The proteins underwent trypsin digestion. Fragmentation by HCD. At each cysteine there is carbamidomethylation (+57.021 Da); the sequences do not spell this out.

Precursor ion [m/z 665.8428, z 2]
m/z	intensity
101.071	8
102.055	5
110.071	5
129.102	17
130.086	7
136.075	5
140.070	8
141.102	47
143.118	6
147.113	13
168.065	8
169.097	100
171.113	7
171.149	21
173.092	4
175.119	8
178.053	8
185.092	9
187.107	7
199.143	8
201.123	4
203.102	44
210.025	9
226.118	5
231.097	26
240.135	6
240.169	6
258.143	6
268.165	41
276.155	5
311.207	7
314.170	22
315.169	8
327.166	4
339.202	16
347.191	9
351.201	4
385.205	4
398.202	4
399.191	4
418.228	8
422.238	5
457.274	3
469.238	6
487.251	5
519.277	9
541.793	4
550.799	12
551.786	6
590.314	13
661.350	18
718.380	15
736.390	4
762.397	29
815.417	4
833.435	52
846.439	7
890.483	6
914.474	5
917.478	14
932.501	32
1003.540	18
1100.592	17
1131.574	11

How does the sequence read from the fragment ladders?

Precursor m/z 665.8428 at 2+ works out to 1329.671 Da neutral mass.

y ions read from the C-terminal end; the starting point is water plus a proton (19.018):
y1 147.113: +128.095 = K
y2 276.155: +129.042 = E
y3 347.191: +71.036 = A
y4 418.228: +71.037 = A
y5 519.277: +101.049 = T
y6 590.314: +71.037 = A
y7 661.350: +71.036 = A
y8 762.397: +101.047 = T
y9 833.435: +71.038 = A
y10 932.501: +99.066 = V
y11 1003.540: +71.039 = A
y12 1100.592: +97.052 = P
Last y -> MH+ (whole peptide): 230.09 = tentatively E + T, order unknown

b-ion ladder, read starting at the N-terminus, from a single proton (1.007):
b2 231.097: +230.090 = tentatively E + T, or M + V, order unknown
b4 399.191: +168.094 = tentatively A + P, order unknown

These steps get as far as {230.090}PAVATAATAAEK, leaving the gaps open.

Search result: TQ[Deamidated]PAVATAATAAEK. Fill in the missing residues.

TQ[Deamidated] weighs 230.090, for the gap of 230.090.
Its calculated mass is 1329.678 Da, and the precursor gives 1329.671.

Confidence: almost certain, 99%
Annotated peaks: 102.055: Imm-E, 129.102: y(1)-H2O, 130.086: y(1)-NH3, 147.113: y(1), 203.102: a(2), 231.097: b(2), 258.143: y(2)-H2O, 268.165: int. PAV, 276.155: y(2), 339.202: int. PAVA, 347.191: y(3), 399.191: b(4), 418.228: y(4), 519.277: y(5), 541.793: y(12)-H2O++, 550.799: y(12)++, 590.314: y(6), 661.350: y(7), 762.397: y(8), 815.417: y(9)-H2O, 833.435: y(9), 932.501: y(10), 1003.540: y(11), 1100.592: y(12)
Further peaks fit a co-eluting peptide: VVDVAQGTQVTGR/2 at m/z 665.36, with 175.119: y(1), 199.143: b(2), 314.170: b(3), 718.380: y(7), 846.439: y(8), 917.478: y(9), 1131.574: y(11)